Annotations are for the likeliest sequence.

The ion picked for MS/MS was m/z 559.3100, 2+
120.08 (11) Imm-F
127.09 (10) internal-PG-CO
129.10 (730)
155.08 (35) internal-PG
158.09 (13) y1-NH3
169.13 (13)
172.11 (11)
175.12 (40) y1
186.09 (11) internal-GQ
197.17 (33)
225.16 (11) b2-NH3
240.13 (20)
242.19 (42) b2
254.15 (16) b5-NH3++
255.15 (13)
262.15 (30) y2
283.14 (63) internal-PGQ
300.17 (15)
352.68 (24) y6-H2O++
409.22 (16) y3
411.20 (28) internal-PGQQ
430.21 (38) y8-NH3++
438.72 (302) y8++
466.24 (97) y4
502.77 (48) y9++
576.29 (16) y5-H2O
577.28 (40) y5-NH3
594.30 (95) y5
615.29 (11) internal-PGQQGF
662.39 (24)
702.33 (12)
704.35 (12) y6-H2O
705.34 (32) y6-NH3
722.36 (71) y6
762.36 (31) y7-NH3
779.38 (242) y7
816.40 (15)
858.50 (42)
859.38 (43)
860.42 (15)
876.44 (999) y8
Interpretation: IKPGQQGFSR
Probability correct: 99%
Elemental formula: C49H80N16O14
Bonds covered: 9 of 9
Species: Homo sapiens
Neutral mass: 1116.605 Da
Stretches of unproven order: none

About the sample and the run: Species sampled: Homo sapiens. The technique used to fragment the peptides was HCD.